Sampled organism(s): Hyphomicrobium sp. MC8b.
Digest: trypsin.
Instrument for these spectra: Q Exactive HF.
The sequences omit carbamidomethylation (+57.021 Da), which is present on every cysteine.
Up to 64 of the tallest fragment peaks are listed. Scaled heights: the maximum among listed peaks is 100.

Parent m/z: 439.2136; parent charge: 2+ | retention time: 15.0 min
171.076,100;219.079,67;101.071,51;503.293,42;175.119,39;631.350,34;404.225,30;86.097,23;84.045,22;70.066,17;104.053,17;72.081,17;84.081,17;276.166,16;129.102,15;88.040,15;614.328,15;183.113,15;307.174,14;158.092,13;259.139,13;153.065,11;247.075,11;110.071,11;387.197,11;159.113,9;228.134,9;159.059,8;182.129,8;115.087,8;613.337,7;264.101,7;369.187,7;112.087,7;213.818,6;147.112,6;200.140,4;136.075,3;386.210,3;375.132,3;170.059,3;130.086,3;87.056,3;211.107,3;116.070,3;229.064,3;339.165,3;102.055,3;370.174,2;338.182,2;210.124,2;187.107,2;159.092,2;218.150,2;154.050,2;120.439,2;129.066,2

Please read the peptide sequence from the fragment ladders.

Converting the precursor at m/z 439.2136 (2+) to neutral mass gives 876.413 Da.

y series (read from the C-terminus; start 19.018, water plus a proton):
y1 175.119: +156.101 = R
y2 276.166: +101.047 = T
y3 404.225: +128.059 = Q
y4 503.293: +99.068 = V
y5 631.350: +128.057 = Q
From the end of the y ladder to the whole peptide (MH+): 246.07 = a gap (could be D + M, in either order)

b ladder, read from the N-terminal end, beginning with a proton (1.007):
b2 247.075: +246.068 = a gap (could be D + M, in either order)
b3 375.132: +128.057 = Q

Partial sequence: <gap 246.068>QVQTR.

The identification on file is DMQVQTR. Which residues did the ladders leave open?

- DM: calculated 246.067, observed 246.068
The whole peptide comes to 876.412 Da, against 876.413 measured.

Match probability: 99%
Fragment annotation:
72.081 imm V
84.045 imm Q-NH3
88.040 a1
101.071 imm Q
104.053 imm M
112.087 imm R-NH3
158.092 y1-NH3
175.119 y1
200.140 int. QV-CO
219.079 a2
228.134 int. QV
229.064 b2-H2O
247.075 b2
259.139 y2-NH3
276.166 y2
307.174 y5-H2O^2
375.132 b3
386.210 y3-H2O
387.197 y3-NH3
404.225 y3
503.293 y4
613.337 y5-H2O
614.328 y5-NH3
631.350 y5